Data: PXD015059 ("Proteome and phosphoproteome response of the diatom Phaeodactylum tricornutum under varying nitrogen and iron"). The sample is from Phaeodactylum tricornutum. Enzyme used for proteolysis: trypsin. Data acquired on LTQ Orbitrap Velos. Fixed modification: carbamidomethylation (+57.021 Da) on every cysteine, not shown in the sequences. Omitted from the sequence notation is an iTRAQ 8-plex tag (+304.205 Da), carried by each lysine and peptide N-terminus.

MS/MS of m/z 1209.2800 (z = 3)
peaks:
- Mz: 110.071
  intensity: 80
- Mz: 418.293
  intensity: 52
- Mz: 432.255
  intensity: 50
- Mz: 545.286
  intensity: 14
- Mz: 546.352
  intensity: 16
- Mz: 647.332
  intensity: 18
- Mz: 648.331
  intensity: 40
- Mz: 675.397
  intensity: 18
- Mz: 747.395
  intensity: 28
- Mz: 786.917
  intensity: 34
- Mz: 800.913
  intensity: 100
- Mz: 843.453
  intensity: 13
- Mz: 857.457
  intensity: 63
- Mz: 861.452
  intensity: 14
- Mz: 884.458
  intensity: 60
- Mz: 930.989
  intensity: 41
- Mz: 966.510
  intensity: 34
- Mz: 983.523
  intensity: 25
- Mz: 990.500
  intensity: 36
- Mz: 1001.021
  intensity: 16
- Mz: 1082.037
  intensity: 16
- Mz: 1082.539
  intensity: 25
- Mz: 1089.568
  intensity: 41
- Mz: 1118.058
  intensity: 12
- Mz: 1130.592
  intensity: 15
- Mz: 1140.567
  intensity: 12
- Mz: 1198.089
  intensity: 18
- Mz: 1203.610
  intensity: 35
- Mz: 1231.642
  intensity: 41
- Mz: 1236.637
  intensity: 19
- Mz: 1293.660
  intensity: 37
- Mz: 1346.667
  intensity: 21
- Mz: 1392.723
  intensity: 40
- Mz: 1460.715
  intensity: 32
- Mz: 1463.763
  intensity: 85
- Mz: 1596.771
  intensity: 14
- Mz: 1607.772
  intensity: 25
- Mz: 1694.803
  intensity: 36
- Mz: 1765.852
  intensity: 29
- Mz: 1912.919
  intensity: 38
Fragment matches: {"y4+": 432.255, "y6+": 648.331, "y7+": 747.395, "y8+": 884.458, "y9+": 983.523, "y10+": 1130.592, "y11+": 1231.642, "y12+": 1346.667, "y13+": 1460.715, "y14+": 1607.772, "y15+": 1694.803, "y16+": 1765.852, "y17+": 1912.919, "y19++": 1082.037, "b1+": 418.293, "b2+": 546.352, "b3+": 675.397, "b5+": 861.452, "b6+": 990.500, "b7+": 1089.568, "b8+": 1236.637, "b9+": 1293.660, "b10+": 1392.723, "b11+": 1463.763, "b12++": 800.913, "b13++": 857.457, "b14++": 930.989, "b15++": 966.510, "b18++": 1140.567, "b19++": 1198.089, "b5-H2O+": 843.453, "b16-H2O++": 1001.021, "prec-NH3+++": 1203.610, "immonium H": 110.071, "y19++ iso1": 1082.539}
Proposed peptides:
  LQEGEEVFGVAHLFASFNDTFVHVTDLSGR	very strong, 99%
Modifications: only the fixed ones | Theoretical neutral mass: 3624.8156 Da | Explained intensity: 93% | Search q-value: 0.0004 | From protein: 40S ribosomal protein S14 (PHATRDRAFT_50886, B7FXK9) | Location: 15-44 | Order not shown by the fragments: G4-E5, T25-D26, L27-R30